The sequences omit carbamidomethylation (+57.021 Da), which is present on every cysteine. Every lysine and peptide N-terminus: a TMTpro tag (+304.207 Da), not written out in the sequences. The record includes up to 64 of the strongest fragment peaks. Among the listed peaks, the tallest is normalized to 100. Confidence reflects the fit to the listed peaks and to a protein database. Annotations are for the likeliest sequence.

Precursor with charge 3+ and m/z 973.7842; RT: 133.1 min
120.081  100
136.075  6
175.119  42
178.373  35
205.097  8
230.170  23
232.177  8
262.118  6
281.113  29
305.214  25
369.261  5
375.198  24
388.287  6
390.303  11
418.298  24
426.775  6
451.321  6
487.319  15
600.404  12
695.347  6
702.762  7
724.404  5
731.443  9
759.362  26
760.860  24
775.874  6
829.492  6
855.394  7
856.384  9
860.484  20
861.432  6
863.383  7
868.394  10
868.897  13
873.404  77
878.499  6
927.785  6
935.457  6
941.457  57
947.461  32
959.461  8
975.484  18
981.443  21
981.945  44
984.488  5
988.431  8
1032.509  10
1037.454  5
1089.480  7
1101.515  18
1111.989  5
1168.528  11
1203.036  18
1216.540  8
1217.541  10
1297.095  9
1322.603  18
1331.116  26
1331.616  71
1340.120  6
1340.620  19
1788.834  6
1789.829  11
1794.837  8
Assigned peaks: 120.081 [imm F]; 175.119 [y1+]; 305.214 [whole tag]; 375.198 [y3+]; 390.303 [a1+]; 418.298 [b1+]; 487.319 [b2-H3PO4+]; 600.404 [b3-H3PO4+]; 731.443 [b4-H3PO4+]; 759.362 [y7+]; 855.394 [y8-H2O+]; 856.384 [y8-NH3+]; 860.484 [b5-H3PO4+]; 868.394 [y15++]; 868.897 [y15++ M+1]; 873.404 [y8+]; 981.443 [y17++]; 981.945 [y17++ M+1]; 988.431 [y9+]; 1037.454 [y18-NH3++]; 1101.515 [y10+]; 1216.540 [y11+]; 1217.541 [y11+ M+1]
Shortlist:
1. LS[Phospho]LMEPESEFRDIDNPSAEAER	very strong
Modifications: phosphorylation on S2
Chemical formula: C114[13C]7H193N30[15N]2O47PS
Calculated mass: 2918.3330 Da
Explained intensity: 49%
Bond coverage: 10 of 21

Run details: Sample species: Mus musculus. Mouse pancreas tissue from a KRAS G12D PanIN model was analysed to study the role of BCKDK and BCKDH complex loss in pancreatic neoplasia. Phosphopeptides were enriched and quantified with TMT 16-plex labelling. Sample conditions: material: pancreas tissue; extract: phosphopeptide enrichment (Fe-NTA). Peptides were produced with trypsin as the protease. Measured on Orbitrap Fusion Lumos (HCD).